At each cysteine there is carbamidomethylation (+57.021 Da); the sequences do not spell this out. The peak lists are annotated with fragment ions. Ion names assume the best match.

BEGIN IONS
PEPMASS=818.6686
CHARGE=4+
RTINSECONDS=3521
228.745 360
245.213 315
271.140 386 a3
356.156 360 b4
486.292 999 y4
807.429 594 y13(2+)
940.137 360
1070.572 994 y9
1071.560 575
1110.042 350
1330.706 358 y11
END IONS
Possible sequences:
1. SPNGVLPEIVERDDHPWFIGVQYHPELK - 0.60
Observed mass: 3270.645 Da

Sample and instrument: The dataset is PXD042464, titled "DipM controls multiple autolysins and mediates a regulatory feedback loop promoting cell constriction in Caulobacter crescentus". Biological source: Caulobacter vibrioides. Sample details: strain: NA1000 derivative; material: cells; extract: anti-FLAG co-immunoprecipitation after formaldehyde crosslinking. Peptides were generated by digestion with trypsin. The fragmentation method was HCD, and the measurements were made on Q Exactive Plus.